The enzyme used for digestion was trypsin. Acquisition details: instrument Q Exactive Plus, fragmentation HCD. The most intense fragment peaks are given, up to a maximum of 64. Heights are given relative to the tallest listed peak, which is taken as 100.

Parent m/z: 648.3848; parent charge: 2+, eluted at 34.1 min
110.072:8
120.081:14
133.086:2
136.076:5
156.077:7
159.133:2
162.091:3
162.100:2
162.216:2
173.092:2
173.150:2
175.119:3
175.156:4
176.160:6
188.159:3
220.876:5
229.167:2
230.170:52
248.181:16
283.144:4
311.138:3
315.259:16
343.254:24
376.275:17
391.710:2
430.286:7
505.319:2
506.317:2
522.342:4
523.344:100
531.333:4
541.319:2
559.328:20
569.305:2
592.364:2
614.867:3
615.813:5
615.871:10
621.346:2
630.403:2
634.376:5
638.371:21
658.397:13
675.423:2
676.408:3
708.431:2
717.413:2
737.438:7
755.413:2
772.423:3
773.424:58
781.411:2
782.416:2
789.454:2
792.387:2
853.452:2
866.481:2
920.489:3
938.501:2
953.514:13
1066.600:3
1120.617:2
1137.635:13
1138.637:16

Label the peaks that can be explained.
ion	m/z
y1 +K(tmt)	376.275
y2 +F	523.344
y3 +N(deam)	638.371
y4 +V	737.438
y5 +E	866.481
y6 +S	953.514
b1 +(tmt)-I	343.254
b2 +S	430.286
b3 +E	559.328
b4 +V	658.397
b5 +N(deam)	773.424
b6 +F	920.489
y2-NH3	506.317
y3-NH3	621.346
b3-H2O	541.319
b5-H2O	755.413
a1	315.259
a3	531.333
a4	630.403
imm(F)	120.081
tag ion	230.170

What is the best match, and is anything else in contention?
(tmt)-ISEVN(deam)FK(tmt)
Conf.: firm, 99%
Alternative assignments: none

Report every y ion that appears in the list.
y1, y2, y3, y4, y5 and y6.

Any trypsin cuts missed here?
Zero missed sites.

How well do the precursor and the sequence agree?
Theoretical m/z = 648.3842, thus error = +0.9 ppm.

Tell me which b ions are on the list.
b1, b2, b3, b4, b5 and b6.